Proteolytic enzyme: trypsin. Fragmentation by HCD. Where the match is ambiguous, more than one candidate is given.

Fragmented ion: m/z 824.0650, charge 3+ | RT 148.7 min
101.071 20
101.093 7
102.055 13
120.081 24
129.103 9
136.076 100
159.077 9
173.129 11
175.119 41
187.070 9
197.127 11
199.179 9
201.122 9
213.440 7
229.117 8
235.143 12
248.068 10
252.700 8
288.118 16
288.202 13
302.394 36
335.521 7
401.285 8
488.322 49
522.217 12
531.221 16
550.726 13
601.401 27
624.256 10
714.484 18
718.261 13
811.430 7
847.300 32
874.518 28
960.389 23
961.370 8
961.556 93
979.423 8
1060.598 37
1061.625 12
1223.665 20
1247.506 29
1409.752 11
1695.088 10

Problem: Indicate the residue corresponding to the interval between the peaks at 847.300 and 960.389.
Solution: Delta = 113.089; match: leucine or isoleucine (L/I) (residue mass 113.084).

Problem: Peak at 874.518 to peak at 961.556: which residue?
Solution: Spacing 87.038 -> serine (S), residue mass 87.032.

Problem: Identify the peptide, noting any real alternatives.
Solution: C[+57.0215]PQC[+57.0215]TAEITGEYVSC[+57.0215]LLSLLR
P(correct): 0.99
Alternatives: none found

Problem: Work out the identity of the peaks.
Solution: imm Y at 136.076; y8 at 961.556; y4 at 488.322; y1 at 175.119; y9 at 1060.598; b7 at 847.300; b11 at 1247.506; y7 at 874.518; y5 at 601.401; b8 at 960.389; y10 at 1223.665; imm Q at 101.071; y6 at 714.484; int TGE at 288.118; imm E at 102.055; y2 at 288.202; b6 at 718.261; y12 at 1409.752; int LS-CO at 173.129; int SC[+57.0215] at 248.068; int GE at 187.070; int LS at 201.122; int TG at 159.077; y3 at 401.285

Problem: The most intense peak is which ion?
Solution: mz=136.076; ion=imm Y; description=the immonium ion of tyrosine

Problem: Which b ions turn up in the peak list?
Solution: b6, b7, b8 and b11.

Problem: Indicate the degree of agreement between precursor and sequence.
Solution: Calculated m/z 824.0640 implies an error of +1.2 ppm.

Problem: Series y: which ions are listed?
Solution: y1, y2, y3, y4, y5, y6, y7, y8, y9, y10 and y12.